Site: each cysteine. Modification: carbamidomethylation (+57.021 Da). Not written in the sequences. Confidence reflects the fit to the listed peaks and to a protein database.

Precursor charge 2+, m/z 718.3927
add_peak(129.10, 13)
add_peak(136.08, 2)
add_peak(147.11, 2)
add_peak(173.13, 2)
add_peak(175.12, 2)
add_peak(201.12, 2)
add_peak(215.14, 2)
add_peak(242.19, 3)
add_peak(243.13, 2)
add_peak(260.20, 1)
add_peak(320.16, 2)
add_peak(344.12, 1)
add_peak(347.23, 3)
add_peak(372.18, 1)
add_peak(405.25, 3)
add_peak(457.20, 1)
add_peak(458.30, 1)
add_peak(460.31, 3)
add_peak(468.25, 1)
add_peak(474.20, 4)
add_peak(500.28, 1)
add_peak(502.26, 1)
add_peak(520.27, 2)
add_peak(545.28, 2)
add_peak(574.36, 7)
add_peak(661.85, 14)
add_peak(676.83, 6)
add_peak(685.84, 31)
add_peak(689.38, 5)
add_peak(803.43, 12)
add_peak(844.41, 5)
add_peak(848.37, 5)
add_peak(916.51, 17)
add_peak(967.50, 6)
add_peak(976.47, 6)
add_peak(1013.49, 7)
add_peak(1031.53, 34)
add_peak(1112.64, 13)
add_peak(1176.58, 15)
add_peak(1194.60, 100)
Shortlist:
#1 IKYDLNDNLSLK - 99%
Monoisotopic mass: 1434.7718 Da; Precursor mass error: -0.7 ppm; Cleavages seen: 11 of 11; Protein match: Mitochondrial import receptor subunit TOM40 (PPAR00522_LOCUS12529, A0A7S0V429)
Marked peaks: 147.11 y1, 260.20 y2, 347.23 y3, 460.31 y4, 574.36 y5, 689.38 y6, 803.43 y7, 916.51 y8, 1031.53 y9, 1194.60 y10, 661.85 y11^2+, 242.19 b2, 405.25 b3, 520.27 b4, 976.47 b8, 545.28 b9^2+, 1176.58 b10, 129.10 y1-H2O, 502.26 b4-H2O, 844.41 b7-H2O, 173.13 internal-LS-CO, 201.12 internal-LS, 344.12 internal-NDN, 457.20 internal-LNDN, 136.08 Imm-Y

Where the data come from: The sample material stems from Polytomella sp. SAG 198.80. Experimental condition: strain: SAG 198.80; material: cells; medium: HBP medium with butyrate (1 gC/L); time: exponential growth phase. Protease: trypsin. The instrument in this experiment was Q Exactive HF.